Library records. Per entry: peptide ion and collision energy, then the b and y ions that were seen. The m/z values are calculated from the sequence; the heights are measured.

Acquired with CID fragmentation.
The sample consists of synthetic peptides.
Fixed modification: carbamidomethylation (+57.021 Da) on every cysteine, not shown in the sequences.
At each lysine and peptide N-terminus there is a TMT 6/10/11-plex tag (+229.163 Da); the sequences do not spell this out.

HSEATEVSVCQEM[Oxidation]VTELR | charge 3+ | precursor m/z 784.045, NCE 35
288.203	19	y2+
327.674	2	b4++
378.198	4	b5++
417.246	25	y3+
442.719	21	b6++
447.223	2	y7++
454.261	2	b2+
492.253	26	b7++
511.253	4	y8++
518.293	39	y4+
535.769	18	b8++
583.304	14	b3+
585.304	5	b9++
591.268	26	y9++
617.362	14	y5+
640.802	18	y10++
654.341	16	b4+
665.319	19	b10++
684.318	18	y11++
729.348	25	b11++
733.853	11	y12++
755.389	30	b5+
764.397	32	y6+
793.870	14	b12++
798.374	2	y13++
867.387	37	b13++
884.431	16	b6+
893.440	23	y7+
916.921	93	b14++
948.938	4	y16++
967.445	67	b15++
983.500	23	b7+
992.454	4	y17++
1021.498	21	y8+
1031.967	100	b16++
1070.532	11	b8+
1088.509	72	b17++
1169.600	16	b9+
1181.529	46	y9+
1280.597	7	y10+
1329.631	4	b10+
1367.629	9	y11+

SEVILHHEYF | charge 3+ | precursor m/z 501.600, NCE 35
166.086	10	y1+
329.150	7	y2+
366.659	2	y5++
423.201	4	y6++
446.245	27	b2+
454.774	4	b6++
458.192	1	y3+
479.743	3	y7++
523.303	11	b7++
529.277	3	y8++
545.313	11	b3+
587.825	62	b8++
595.251	2	y4+
658.397	9	b4+
669.356	100	b9++
732.310	5	y5+
771.481	3	b5+
845.394	5	y6+
908.540	2	b6+

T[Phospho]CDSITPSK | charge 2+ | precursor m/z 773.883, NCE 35
331.208	2	y4++
376.276	15	y1+
411.184	16	b1+
463.308	4	y2+
560.361	96	y3+
571.215	2	b2+
661.408	55	y4+
686.242	80	b3+
861.524	100	y6+
886.358	5	b5+
976.551	10	y7+
987.406	5	b6+
1136.582	40	y8+
1171.490	2	b8+

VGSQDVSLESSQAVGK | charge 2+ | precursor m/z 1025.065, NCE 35
329.239	6	b1+
376.276	7	y1+
386.260	4	b2+
433.297	37	y2+
473.292	5	b3+
532.366	16	y3+
601.351	8	b4+
603.403	16	y4+
716.378	100	b5+
731.461	6	y5+
815.446	30	b6+
818.493	14	y6+
902.478	21	b7+
905.525	45	y7+
1015.562	38	b8+
1034.568	14	y8+
1144.605	41	b9+
1147.652	15	y9+
1231.637	11	b10+
1234.684	46	y10+
1318.669	5	b11+
1333.752	66	y11+
1446.727	12	b12+
1448.779	13	y12+
1517.765	22	b13+
1576.838	4	y13+
1616.833	33	b14+
1663.870	4	y14+
1673.854	6	b15+
1720.891	18	y15+

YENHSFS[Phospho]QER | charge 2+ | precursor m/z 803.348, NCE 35
304.162	3	y2+
373.647	2	y5++
393.234	8	b1+
417.163	3	y6++
432.220	13	y3+
504.243	2	b6++
522.276	20	b2+
599.219	6	y4+
636.319	12	b3+
716.293	8	b9++
746.287	100	y5+
773.378	20	b4+
833.319	5	y6+
860.410	7	b5+
970.378	5	y7+
1007.478	8	b6+
1084.421	8	y8+
1213.463	2	y9+
1431.578	8	b9+

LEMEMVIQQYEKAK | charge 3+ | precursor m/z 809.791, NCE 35
343.254	10	b1+
376.276	21	y1+
402.789	12	y3++
447.313	12	y2+
467.310	8	y4++
472.297	15	b2+
548.842	19	y5++
603.337	10	b3+
612.871	12	y6++
676.901	12	y7++
732.380	27	b4+
733.443	31	y8++
782.977	100	y9++
848.497	15	y10++
863.420	21	b5+
913.018	6	y11++
933.613	12	y4+
962.489	31	b6+
978.539	29	y12++
991.031	12	b12++
1026.549	19	b13++
1043.060	25	y13++
1075.573	17	b7+
1096.677	17	y5+
1203.631	8	b8+
1224.735	6	y6+
1331.690	4	b9+
1352.794	4	y7+
1465.878	6	y8+
1623.796	4	b11+

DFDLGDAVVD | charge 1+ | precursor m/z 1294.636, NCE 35
492.266	2	b2+
607.292	53	b3+
720.377	14	b4+
777.398	9	b5+
892.425	100	b6+
963.462	40	b7+
1062.531	47	b8+
1161.599	21	b9+

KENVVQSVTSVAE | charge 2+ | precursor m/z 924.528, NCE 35
578.858	26	b6++
587.428	5	b1+
622.374	23	b7++
671.908	54	b8++
692.346	3	y7+
716.471	5	b2+
722.432	87	b9++
765.948	56	b10++
815.482	31	b11++
830.514	5	b3+
851.001	100	b12++
929.582	5	b4+
1028.651	18	b5+
1156.709	15	b6+
1243.741	5	b7+
1342.809	10	b8+
1443.857	3	b9+

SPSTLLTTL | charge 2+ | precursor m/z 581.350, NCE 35
233.150	38	y2+
334.197	38	y3+
447.281	15	y4+
501.287	8	b3+
715.419	31	b5+
828.503	100	b6+
929.551	92	b7+

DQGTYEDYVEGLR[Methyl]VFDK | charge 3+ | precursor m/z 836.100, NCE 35
345.197	12	b1+
376.276	47	y1+
473.256	6	b2+
491.303	4	y2+
510.824	3	y6++
530.277	4	b3+
539.335	40	y7++
603.856	2	y8++
631.325	5	b4+
638.371	15	y3+
653.390	2	y9++
734.922	82	y10++
737.440	18	y4+
792.435	14	y11++
794.388	4	b5+
856.956	3	y12++
885.431	7	b13++
907.556	1	y5+
923.431	8	b6+
938.488	5	y13++
1008.499	4	b15++
1017.523	17	y15++
1020.640	4	y6+
1038.458	42	b7+
1066.013	100	b16++
1077.662	2	y7+
1081.552	11	y16++
1201.521	6	b8+
1300.589	3	b9+
1429.632	9	b10+
1486.654	2	b11+
1599.738	1	b12+

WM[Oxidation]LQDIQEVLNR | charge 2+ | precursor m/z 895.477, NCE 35
416.250	14	b1+
501.314	14	y4+
871.500	100	y7+
919.455	43	b5+
1227.669	14	y10+